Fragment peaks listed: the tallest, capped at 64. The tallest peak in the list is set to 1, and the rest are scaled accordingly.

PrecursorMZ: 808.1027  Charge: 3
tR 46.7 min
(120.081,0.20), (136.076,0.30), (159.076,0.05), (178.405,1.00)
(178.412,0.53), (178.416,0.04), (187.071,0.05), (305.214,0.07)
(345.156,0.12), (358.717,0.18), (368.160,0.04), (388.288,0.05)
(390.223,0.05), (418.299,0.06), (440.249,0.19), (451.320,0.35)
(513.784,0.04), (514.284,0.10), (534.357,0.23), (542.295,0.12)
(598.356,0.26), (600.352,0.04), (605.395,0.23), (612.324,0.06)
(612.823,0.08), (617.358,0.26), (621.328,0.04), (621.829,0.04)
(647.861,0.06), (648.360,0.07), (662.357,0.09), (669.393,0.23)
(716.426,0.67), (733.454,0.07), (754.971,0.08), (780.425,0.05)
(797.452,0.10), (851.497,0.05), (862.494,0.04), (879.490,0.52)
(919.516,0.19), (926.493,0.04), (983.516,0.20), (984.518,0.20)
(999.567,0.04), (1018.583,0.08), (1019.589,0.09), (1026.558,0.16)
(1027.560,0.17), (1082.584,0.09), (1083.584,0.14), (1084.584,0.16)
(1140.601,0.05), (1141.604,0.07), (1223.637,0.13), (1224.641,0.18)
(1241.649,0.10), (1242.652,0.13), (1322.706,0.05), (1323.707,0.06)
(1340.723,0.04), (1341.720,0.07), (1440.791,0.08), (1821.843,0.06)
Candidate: (+304.21)-PSQVYFGGTVVGEQAM(+15.99)K(+304.21)
Confidence in the match: very high
Alternative assignments: none
Elemental formula: C96[13C]14H174N22[15N]4O32S | Precursor mass error: +0.1 ppm | Intensity explained: 65% | Protein's organism: Homo sapiens | Observed mass: 2421.286 Da | Residues whose order the peaks leave open: P1-Q3
What each peak is:
(120.081,0.20) (imm(F)), (136.076,0.30) (imm(Y)), (159.076,0.05) (internal-GT), (178.405,1.00) (unknown)
(178.412,0.53) (unknown), (178.416,0.04) (unknown), (187.071,0.05) (internal-GE), (305.214,0.07) (whole tag)
(345.156,0.12) (unknown), (358.717,0.18) (unknown), (368.160,0.04) (internal-YFG), (388.288,0.05) (unknown)
(390.223,0.05) (unknown), (418.299,0.06) (unknown), (440.249,0.19) (unknown), (451.320,0.35) (y1)
(513.784,0.04) (unknown), (514.284,0.10) (unknown), (534.357,0.23) (y2-CH4SO), (542.295,0.12) (unknown)
(598.356,0.26) (y2), (600.352,0.04) (unknown), (605.395,0.23) (y3-CH4SO), (612.324,0.06) (unknown)
(612.823,0.08) (unknown), (617.358,0.26) (b3), (621.328,0.04) (unknown), (621.829,0.04) (unknown)
(647.861,0.06) (unknown), (648.360,0.07) (unknown), (662.357,0.09) (unknown), (669.393,0.23) (y3)
(716.426,0.67) (b4), (733.454,0.07) (y4-CH4SO), (754.971,0.08) (unknown), (780.425,0.05) (y4-NH3)
(797.452,0.10) (y4), (851.497,0.05) (a5), (862.494,0.04) (y5-CH4SO), (879.490,0.52) (b5)
(919.516,0.19) (y6-CH4SO), (926.493,0.04) (y5), (983.516,0.20) (y6), (984.518,0.20) (y6 13C)
(999.567,0.04) (unknown), (1018.583,0.08) (y7-CH4SO), (1019.589,0.09) (y7-CH4SO 13C), (1026.558,0.16) (b6)
(1027.560,0.17) (b6 13C), (1082.584,0.09) (y7), (1083.584,0.14) (b7), (1084.584,0.16) (b7 13C)
(1140.601,0.05) (b8), (1141.604,0.07) (b8 13C), (1223.637,0.13) (b9-H2O), (1224.641,0.18) (b9-H2O 13C)
(1241.649,0.10) (b9), (1242.652,0.13) (b9 13C), (1322.706,0.05) (b10-H2O), (1323.707,0.06) (b10-H2O 13C)
(1340.723,0.04) (b10), (1341.720,0.07) (unknown), (1440.791,0.08) (unknown), (1821.843,0.06) (unknown)

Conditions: Source organism: Homo sapiens. Recorded for this sample: strain: HCT116; material: cell lysate; extract: soluble fraction after 48-58 °C heat gradient; multiplexed treatments: water control, O-acetyl-ADP-ribose, ADP-ribose, nicotinamide, NAD, AMP (1 mM each). Enzyme: trypsin. Fragmentation by HCD; spectra measured on Orbitrap Fusion Lumos.